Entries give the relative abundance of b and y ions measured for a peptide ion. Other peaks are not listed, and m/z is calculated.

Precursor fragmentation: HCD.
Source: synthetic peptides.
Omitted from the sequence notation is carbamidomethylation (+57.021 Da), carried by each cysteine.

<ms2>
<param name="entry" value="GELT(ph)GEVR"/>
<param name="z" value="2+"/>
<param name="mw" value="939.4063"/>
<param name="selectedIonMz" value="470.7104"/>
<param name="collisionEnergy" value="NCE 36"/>
<masses>274.187 460.251 187.071 175.119 403.230 641.265 300.155</masses>
<heights>100 94 65 50 24 3 2</heights>
<label>"y(2)" "y(4)" "b(2)" "y(1)" "y(3)" "y(5)" "b(3)"</label>
</ms2>

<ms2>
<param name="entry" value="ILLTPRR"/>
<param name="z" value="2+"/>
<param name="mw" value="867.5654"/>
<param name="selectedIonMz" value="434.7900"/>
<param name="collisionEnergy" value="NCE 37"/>
<masses>175.119 227.175 378.248 642.405 428.273 529.320 755.489 321.706 265.164 694.461 340.259 331.220 441.307</masses>
<heights>100 65 52 43 29 26 16 14 7 6 4 2 2</heights>
<label>"y(1)" "b(2)" "y(6)^2" "y(5)" "y(3)" "y(4)" "y(6)" "y(5)^2" "y(4)^2" "b(6)" "b(3)" "y(2)" "b(4)"</label>
</ms2>

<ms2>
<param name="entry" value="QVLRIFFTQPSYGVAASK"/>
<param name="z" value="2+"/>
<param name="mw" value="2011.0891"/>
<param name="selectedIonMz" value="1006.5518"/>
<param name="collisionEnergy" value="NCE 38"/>
<masses>1133.647 234.145 376.219 305.182 147.113 228.134 1005.588 757.472 904.540 532.309 879.457 497.319 1317.731 695.372 1537.816 475.287 610.404 567.327 615.853 782.404 942.523</masses>
<heights>100 63 51 39 28 27 23 20 20 19 14 12 11 9 8 5 4 3 3 3 3</heights>
<label>"b(9)" "y(2)" "y(4)" "y(3)" "y(1)" "b(2)" "b(8)" "b(6)" "b(7)" "y(6)" "y(9)" "b(4)" "b(11)" "y(7)" "b(13)" "y(5)" "b(5)" "b(9)^2" "b(10)^2" "y(8)" "y(17)^2"</label>
</ms2>

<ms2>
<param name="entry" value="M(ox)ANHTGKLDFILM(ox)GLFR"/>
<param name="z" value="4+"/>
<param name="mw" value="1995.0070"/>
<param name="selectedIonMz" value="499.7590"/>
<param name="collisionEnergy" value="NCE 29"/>
<masses>492.293 639.328 622.808 566.266 322.187 752.412 679.350 320.168 376.710 492.732 435.271 175.119 984.457 713.400 756.346 869.430 571.229 628.251 219.080 377.847 378.677</masses>
<heights>100 73 69 48 26 24 22 13 13 11 10 8 6 5 5 5 4 4 3 2 2</heights>
<label>"y(4)" "y(5)" "b(11)^2" "b(10)^2" "y(2)" "y(6)" "b(12)^2" "y(5)^2" "y(6)^2" "b(9)^2" "y(3)" "y(1)" "b(9)" "y(12)^2" "b(7)" "b(8)" "b(5)" "b(6)" "b(2)" "b(10)^3" "b(7)^2"</label>
</ms2>

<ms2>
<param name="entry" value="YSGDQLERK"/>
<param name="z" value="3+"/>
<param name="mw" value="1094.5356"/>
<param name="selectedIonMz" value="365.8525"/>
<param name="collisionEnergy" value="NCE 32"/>
<masses>545.341 432.257 303.214 673.399 466.743 423.227 394.717 788.426 337.203 147.113 251.103 845.448 152.111 273.174 423.151</masses>
<heights>100 82 57 44 43 36 24 23 15 11 9 9 4 4 3</heights>
<label>"y(4)" "y(3)" "y(2)" "y(5)" "y(8)^2" "y(7)^2" "y(6)^2" "y(6)" "y(5)^2" "y(1)" "b(2)" "y(7)" "y(2)^2" "y(4)^2" "b(4)"</label>
</ms2>

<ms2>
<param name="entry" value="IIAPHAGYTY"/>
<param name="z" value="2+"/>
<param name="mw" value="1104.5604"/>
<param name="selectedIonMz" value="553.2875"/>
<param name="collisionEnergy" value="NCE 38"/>
<masses>182.081 227.175 711.310 283.129 808.362 879.400 660.383 298.213 603.361 823.446 532.324 992.484 574.251 924.494 395.265</masses>
<heights>100 87 68 49 45 31 12 10 8 8 7 7 5 2 1</heights>
<label>"y(1)" "b(2)" "y(6)" "y(2)" "y(7)" "y(8)" "b(7)" "b(3)" "b(6)" "b(8)" "b(5)" "y(9)" "y(5)" "b(9)" "b(4)"</label>
</ms2>

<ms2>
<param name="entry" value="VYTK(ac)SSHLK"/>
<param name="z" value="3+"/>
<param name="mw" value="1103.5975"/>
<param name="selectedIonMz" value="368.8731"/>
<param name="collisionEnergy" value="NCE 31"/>
<masses>571.320 741.425 842.473 147.113 371.216 421.740 260.197 484.288 397.256 263.139 503.272</masses>
<heights>100 60 34 29 28 25 22 19 18 7 4</heights>
<label>"y(5)" "y(6)" "y(7)" "y(1)" "y(6)^2" "y(7)^2" "y(2)" "y(4)" "y(3)" "b(2)" "y(8)^2"</label>
</ms2>

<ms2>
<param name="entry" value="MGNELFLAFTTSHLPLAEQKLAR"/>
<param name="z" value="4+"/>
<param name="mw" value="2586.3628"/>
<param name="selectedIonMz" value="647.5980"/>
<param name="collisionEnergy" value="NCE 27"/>
<masses>681.718 891.997 856.478 719.412 632.695 948.539 782.944 819.448 595.000 1022.073 571.321 432.155 732.420 303.112 1025.610 189.069 800.441 513.309 762.427 545.239 638.380 681.896 1078.615 522.298 569.851 692.307 308.200 359.240 805.391 815.473 876.428 425.923 487.335 488.616 744.436 886.956 246.156 372.722 408.240 454.933</masses>
<heights>100 88 61 57 55 50 47 42 37 34 32 30 28 24 24 20 20 18 18 14 12 12 11 9 9 8 7 7 7 7 7 4 4 4 4 4 3 3 3 3</heights>
<label>"y(18)^3" "y(16)^2" "y(15)^2" "y(19)^3" "y(17)^3" "y(17)^2" "y(14)^2" "y(22)^3" "y(16)^3" "y(18)^2" "y(15)^3" "b(4)" "y(13)^2" "b(3)" "y(9)" "b(2)" "y(21)^3" "y(9)^2" "y(20)^3" "b(5)" "y(11)^2" "y(12)^2" "y(19)^2" "y(14)^3" "y(10)^2" "b(6)" "y(5)^2" "y(3)" "b(7)" "y(7)" "b(8)" "y(11)^3" "y(4)" "y(13)^3" "y(6)" "b(16)^2" "y(2)" "y(6)^2" "y(7)^2" "y(12)^3"</label>
</ms2>

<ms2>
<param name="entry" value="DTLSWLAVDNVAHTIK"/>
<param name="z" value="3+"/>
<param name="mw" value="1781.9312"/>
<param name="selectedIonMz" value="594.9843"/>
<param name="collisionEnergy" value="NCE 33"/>
<masses>1067.584 217.082 897.479 727.394 590.838 996.547 534.296 569.341 1180.668 498.303 782.452 683.878 147.113 361.245 498.777 783.936 417.198 668.409 449.243 260.197 330.166 391.730 285.174 716.361 334.708 603.277 1366.748 834.459 886.467</masses>
<heights>100 99 85 68 64 64 54 50 37 35 32 31 27 27 26 23 15 14 13 12 12 4 3 3 2 2 2 1 1</heights>
<label>"y(10)" "b(2)" "y(8)" "y(13)^2" "y(11)^2" "y(9)" "y(10)^2" "y(5)" "y(11)" "y(4)" "y(7)" "y(12)^2" "y(1)" "y(3)" "y(9)^2" "y(14)^2" "b(4)" "y(6)" "y(8)^2" "y(2)" "b(3)" "y(7)^2" "y(5)^2" "b(6)" "y(6)^2" "b(5)" "y(12)" "y(15)^2" "b(8)"</label>
</ms2>

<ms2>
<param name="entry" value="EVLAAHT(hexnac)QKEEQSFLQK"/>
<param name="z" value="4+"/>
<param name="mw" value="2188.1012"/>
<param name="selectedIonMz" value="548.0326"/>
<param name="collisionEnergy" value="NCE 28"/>
<masses>879.457 654.337 342.202 229.118 622.356 147.113 413.239 750.414 1008.500 388.255 535.324 616.643 275.171 591.312 568.801 375.711 440.232 569.285 592.964 632.830 1264.653</masses>
<heights>100 39 34 22 22 21 16 16 12 11 10 10 9 9 8 4 3 3 3 3 3</heights>
<label>"y(7)" "y(15)^3" "b(3)" "b(2)" "y(5)" "y(1)" "b(4)" "y(6)" "y(8)" "y(3)" "y(4)" "y(14)^3" "y(2)" "b(9)^2" "y(9)^2" "y(6)^2" "y(7)^2" "y(12)^3" "y(13)^3" "y(10)^2" "y(10)"</label>
</ms2>

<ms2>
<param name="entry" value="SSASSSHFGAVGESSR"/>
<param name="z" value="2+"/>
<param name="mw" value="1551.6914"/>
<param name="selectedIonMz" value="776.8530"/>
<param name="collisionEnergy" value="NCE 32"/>
<masses>762.374 909.442 1046.501 523.754 535.247 689.821 1133.533 654.302 644.263 349.183 1220.565 791.332 634.315 705.353 919.390 610.786 1307.597 733.337 567.270 1018.459 175.119 175.071 333.140 848.353 246.108 478.226 1204.523 1378.587</masses>
<heights>100 96 37 35 33 27 27 22 21 19 19 16 15 15 14 13 13 12 11 11 9 8 8 6 5 5 5 3</heights>
<label>"y(8)" "y(9)" "y(10)" "y(10)^2" "y(5)" "y(14)^2" "y(11)" "y(13)^2" "b(7)" "y(3)" "y(12)" "b(8)" "y(6)" "y(7)" "b(10)" "y(12)^2" "y(13)" "y(15)^2" "y(11)^2" "b(11)" "y(1)" "b(2)" "b(4)" "b(9)" "b(3)" "y(4)" "b(13)" "b(15)"</label>
</ms2>